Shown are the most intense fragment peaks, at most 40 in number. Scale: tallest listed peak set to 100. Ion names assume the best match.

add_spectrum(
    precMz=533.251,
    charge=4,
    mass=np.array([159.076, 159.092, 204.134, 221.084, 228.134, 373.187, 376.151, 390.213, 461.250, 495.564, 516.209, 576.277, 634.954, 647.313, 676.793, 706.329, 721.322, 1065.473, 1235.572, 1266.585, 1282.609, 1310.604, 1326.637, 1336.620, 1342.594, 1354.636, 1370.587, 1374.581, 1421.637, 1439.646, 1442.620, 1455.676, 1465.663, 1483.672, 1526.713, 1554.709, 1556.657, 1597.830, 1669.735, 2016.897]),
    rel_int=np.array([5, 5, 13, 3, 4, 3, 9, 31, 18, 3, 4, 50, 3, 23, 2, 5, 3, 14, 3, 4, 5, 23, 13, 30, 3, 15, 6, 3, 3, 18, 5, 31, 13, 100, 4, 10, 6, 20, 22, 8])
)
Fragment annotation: y3 461.250, y11 1354.636, y16+++ 634.954, y17 2016.897, b2 228.134, b15 1669.735, Imm-W 159.092
Peptide call: INPC[+57.0215]GYAGM[+15.9949]EM[+15.9949]AKITQWK (0.60)

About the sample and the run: Digested with trypsin. Data acquired on Orbitrap Fusion Lumos. Multiply charged fragments may be listed at their singly charged m/z, since the data were charge-deconvoluted.